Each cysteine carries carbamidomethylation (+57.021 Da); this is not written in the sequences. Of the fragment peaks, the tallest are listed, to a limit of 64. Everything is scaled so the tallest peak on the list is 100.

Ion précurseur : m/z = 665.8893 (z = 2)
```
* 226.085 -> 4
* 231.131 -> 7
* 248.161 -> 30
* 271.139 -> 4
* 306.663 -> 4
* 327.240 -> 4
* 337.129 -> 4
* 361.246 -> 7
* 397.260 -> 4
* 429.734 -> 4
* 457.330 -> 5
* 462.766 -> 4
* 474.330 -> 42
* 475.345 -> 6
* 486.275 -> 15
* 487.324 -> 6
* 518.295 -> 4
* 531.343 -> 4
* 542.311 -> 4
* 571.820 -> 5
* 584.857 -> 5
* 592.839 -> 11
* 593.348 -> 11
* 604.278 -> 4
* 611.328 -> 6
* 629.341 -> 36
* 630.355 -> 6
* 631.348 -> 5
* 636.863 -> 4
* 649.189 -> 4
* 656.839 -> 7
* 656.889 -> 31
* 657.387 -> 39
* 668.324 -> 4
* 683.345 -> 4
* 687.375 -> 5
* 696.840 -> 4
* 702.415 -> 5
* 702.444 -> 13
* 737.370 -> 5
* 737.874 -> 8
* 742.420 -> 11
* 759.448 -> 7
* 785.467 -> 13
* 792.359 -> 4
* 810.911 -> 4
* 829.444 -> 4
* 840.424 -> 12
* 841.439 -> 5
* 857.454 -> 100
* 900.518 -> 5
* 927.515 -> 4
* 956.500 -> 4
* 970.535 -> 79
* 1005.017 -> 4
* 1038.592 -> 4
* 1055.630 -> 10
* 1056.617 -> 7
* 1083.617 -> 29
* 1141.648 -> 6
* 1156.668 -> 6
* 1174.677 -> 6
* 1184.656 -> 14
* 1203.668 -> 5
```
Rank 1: RPIFDIDLLTK
Est. probability: 0.99
Modifications: none
Chemical formula: C62H103N15O17
Intensity explained: 69%
Backbone bonds with an ion: 7 of 10
Observed mass: 1329.764 Da
Order taken from the database: P2-D5
Fragment matches: 231.131 [y2-NH3], 248.161 [y2], 306.663 [b5-NH3²⁺], 361.246 [y3], 474.330 [y4], 542.311 [b9²⁺], 592.839 [b10²⁺], 611.328 [b5-H2O], 629.341 [b5], 656.889 [prec-H2O²⁺], 657.387 [prec-NH3²⁺], 702.444 [y6], 742.420 [b6], 840.424 [b7-NH3], 857.454 [b7], 970.535 [b8], 1055.630 [a9], 1083.617 [b9], 1156.668 [y10-H2O], 1174.677 [y10], 1184.656 [b10]

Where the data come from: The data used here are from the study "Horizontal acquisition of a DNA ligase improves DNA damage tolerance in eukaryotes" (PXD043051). Derived from Adineta vaga. Sample conditions: material: whole animal soluble protein extract. Peptides were produced with trypsin as the protease. The data come from timsTOF Pro.